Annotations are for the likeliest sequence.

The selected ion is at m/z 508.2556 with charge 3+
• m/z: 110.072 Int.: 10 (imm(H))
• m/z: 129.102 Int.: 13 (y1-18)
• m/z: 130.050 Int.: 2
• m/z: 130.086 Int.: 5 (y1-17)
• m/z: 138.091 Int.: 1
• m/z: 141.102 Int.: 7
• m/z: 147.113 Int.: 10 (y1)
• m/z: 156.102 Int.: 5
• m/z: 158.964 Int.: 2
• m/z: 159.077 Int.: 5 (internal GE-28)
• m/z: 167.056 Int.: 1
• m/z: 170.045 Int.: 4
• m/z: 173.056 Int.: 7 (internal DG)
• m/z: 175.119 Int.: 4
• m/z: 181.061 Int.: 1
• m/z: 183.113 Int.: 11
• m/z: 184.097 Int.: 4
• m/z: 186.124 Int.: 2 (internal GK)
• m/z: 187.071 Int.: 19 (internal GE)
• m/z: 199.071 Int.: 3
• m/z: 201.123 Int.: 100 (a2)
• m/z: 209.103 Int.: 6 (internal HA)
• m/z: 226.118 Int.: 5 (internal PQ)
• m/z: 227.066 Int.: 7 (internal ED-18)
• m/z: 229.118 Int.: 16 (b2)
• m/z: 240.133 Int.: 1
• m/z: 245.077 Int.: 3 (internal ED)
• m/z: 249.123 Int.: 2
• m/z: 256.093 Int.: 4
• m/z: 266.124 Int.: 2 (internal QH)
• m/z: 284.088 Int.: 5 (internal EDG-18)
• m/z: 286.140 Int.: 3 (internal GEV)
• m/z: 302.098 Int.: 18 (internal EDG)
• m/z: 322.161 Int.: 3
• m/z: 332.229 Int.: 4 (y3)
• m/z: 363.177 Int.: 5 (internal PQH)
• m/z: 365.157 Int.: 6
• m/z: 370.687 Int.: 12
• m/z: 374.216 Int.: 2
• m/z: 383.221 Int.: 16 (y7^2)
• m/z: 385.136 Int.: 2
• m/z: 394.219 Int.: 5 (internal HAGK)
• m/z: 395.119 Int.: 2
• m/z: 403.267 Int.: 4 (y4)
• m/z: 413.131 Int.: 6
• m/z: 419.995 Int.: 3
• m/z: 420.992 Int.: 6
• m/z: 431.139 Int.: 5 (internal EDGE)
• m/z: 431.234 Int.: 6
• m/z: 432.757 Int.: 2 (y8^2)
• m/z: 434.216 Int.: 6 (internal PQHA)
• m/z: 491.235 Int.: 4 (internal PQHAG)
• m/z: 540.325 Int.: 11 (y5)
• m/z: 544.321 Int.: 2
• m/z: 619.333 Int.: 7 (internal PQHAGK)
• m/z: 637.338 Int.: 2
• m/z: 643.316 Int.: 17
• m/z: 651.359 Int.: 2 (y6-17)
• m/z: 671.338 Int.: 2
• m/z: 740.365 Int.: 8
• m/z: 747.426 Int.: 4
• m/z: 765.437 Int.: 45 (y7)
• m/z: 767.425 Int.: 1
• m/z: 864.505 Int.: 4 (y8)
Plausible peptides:
* DLEDGEVPQHAGKK 99%
Molecular formula: C64H103N19O24
Cleavages seen: 7 of 13
Protein match: Bromodomain-containing protein 3 (BRD3, Q15059)
Protein's organism: Homo sapiens
Order not shown by the fragments: D1-L2, E3-E6, P8-Q9, G12-K13

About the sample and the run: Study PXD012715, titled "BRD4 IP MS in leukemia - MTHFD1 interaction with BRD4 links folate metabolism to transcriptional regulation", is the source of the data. organism=Homo sapiens. Experimental condition: material: nuclear extract of leukemia cells; treatment: anti-BRD4 pull-down; extract: BRD4 immunopurification, on-bead digest. The proteins were cleaved with trypsin. Fragmentation: HCD; instrument: Q Exactive.